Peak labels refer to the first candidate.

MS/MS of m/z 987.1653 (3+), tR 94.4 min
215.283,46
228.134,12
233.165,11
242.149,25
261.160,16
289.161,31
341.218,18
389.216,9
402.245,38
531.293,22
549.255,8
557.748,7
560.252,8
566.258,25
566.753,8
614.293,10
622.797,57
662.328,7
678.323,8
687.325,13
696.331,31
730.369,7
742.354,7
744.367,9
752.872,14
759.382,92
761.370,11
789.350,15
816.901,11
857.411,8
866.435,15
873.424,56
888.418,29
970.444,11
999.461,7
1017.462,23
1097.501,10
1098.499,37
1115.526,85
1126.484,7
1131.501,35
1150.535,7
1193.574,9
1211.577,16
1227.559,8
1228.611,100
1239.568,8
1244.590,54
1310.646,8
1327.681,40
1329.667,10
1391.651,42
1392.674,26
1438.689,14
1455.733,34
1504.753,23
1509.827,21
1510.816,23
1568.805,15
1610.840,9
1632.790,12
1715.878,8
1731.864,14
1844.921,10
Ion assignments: y2 +NR 289.161 | y3 +L 402.245 | y4 +E 531.293 | y5 +M 662.328 | y6 +P 759.382 | y7 +N 873.424 | y9 +QN 1115.526 | y10 +L 1228.611 | y11 +V 1327.681 | y12 +Q 1455.733 | y13 +L 1568.805 | y14 +F 1715.878 | b5 560.252 | b7 +TQ 789.350 | b8 +V 888.418 | b9 +E 1017.462 | b10 +N 1131.501 | b10++ 566.258 | b11 +L 1244.590 | b11++ 622.797 | b12 +F 1391.651 | b12++ 696.331 | b13 +L 1504.753 | b13++ 752.872 | b14 +Q 1632.790 | b14++ 816.901 | b15 +V 1731.864 | b15++ 866.435 | y6-NH3 742.354 | y8-NH3 970.444 | y9-H2O 1097.501 | y9-NH3 1098.499 | y9-H2O++ 549.255 | y10-NH3 1211.577 | y11-NH3 1310.646 | y12-NH3 1438.689 | b9-H2O 999.461 | b10-NH3++ 557.748 | b11-NH3 1227.559 | b11-NH3++ 614.293 | b12-H2O++ 687.325 | b13-NH3++ 744.367 | internal QV 228.134 | internal LF-CO 233.165 | internal LQ 242.149 | internal LF 261.160 | internal LQV 341.218 | internal FLQ 389.216
Candidate: GYTHTTQVENLFLQVLQNNPMELNR
P(correct): 0.99
Also possible: none found
Calculated monoisotopic mass: 2958.4658 Da
Intensity explained: 85%
Cleavages seen: 17 of 24
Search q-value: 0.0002
Precursor neutral mass: 2958.474 Da
Order taken from the database: G1-T5, T6-Q7, Q17-N18, N24-R25

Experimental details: The digest was prepared with trypsin. Mass spectrometer: Q Exactive HF-X. Fragmentation method: HCD.